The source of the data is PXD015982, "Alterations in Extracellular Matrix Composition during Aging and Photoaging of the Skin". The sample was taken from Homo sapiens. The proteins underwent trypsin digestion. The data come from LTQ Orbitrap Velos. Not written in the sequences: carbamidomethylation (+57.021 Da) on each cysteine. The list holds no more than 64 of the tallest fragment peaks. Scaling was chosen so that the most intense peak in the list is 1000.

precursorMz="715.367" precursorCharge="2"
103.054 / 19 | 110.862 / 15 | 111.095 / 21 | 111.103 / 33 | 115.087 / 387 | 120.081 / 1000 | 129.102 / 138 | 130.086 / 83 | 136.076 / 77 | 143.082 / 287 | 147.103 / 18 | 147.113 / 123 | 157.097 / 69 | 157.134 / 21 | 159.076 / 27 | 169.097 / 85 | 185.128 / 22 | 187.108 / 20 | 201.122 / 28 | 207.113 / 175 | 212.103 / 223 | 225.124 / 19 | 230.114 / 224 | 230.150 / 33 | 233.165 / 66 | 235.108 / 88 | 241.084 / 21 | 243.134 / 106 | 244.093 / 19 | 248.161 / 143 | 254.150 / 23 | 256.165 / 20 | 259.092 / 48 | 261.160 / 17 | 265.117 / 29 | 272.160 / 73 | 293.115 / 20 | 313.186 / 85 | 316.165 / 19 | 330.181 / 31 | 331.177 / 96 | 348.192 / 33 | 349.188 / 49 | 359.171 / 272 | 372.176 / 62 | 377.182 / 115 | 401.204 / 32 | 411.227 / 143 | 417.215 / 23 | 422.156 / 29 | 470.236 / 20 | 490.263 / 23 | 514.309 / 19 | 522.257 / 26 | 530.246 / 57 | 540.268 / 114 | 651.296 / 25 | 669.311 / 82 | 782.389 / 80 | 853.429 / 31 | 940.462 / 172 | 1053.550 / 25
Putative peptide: (carb)-VSFLSALEEYTK (85%); else another sequence or form (15%)
Backbone bonds with an ion: 11 of 11; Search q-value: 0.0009; Source protein: Apolipoprotein A-I (APOA1, P02647); Species: Homo sapiens; Precursor neutral mass: 1428.719 Da
Peak labels: 147.113 y1; 248.161 y2; 411.227 y3; 540.268 y4; 669.311 y5; 782.389 y6; 853.429 y7; 940.462 y8; 1053.550 y9; 143.082 b1; 230.114 b2; 377.182 b3; 490.263 b4; 129.102 y1-H2O; 130.086 y1-NH3; 230.150 y2-H2O; 522.257 y4-H2O; 651.296 y5-H2O; 212.103 b2-H2O; 359.171 b3-H2O; 115.087 a1; 349.188 a3; 157.134 int AL-CO; 159.076 int SA; 185.128 int AL; 201.122 int LS; 207.113 int SF-CO; 225.124 int LE-H2O; 233.165 int FL-CO; 235.108 int SF; 241.084 int EE-H2O; 243.134 int LE; 254.150 int LSA-H2O; 259.092 int EE; 261.160 int FL; 265.117 int YT; 272.160 int LSA; 293.115 int EY; 330.181 int SFL-H2O; 348.192 int SFL; 372.176 int LEE; 401.204 int SALE; 422.156 int EEY; 120.081 imm. F; 136.076 imm. Y